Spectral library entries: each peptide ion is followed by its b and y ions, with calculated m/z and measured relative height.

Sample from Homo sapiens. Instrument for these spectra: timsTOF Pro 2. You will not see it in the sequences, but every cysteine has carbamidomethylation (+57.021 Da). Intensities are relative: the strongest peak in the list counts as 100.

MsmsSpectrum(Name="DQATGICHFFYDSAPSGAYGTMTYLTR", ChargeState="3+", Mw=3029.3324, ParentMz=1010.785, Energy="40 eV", mz=[389.25, 670.79, 709.34, 771.82, 899.38, 927.89, 942.47, 963.41, 1074.49, 1105.53, 1176.57, 1233.59, 1320.63, 1417.68, 1613.67], ab=[100, 57, 58, 45, 39, 67, 10, 26, 11, 32, 41, 20, 32, 38, 20], ion=["y3", "b11²⁺", "y13²⁺", "b13²⁺", "b16²⁺", "b17²⁺", "y8", "b18²⁺", "y19²⁺", "y9", "y10", "y11", "y12", "y13", "b14"])

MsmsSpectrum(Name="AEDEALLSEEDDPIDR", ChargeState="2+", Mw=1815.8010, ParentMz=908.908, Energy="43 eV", mz=[316.11, 445.16, 500.28, 516.19, 615.31, 629.28, 730.34, 742.36, 829.39, 859.38, 988.42, 1075.45, 1188.54, 1301.62, 1372.66], ab=[30, 83, 74, 86, 73, 100, 5, 57, 38, 58, 27, 89, 40, 49, 37], ion=["b3", "b4", "y4", "b5", "y5", "b6", "y6", "b7", "b8", "y7", "y8", "y9", "y10", "y11", "y12"])

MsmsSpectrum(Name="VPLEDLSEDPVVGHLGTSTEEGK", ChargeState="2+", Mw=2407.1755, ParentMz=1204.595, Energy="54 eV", mz=[462.22, 563.27, 650.30, 808.37, 883.44, 921.45, 998.47, 1058.51, 1194.59], ab=[74, 56, 100, 19, 94, 68, 39, 87, 32], ion=["y4", "y5", "y6", "y8", "b8", "y9", "b9", "y10", "b11"])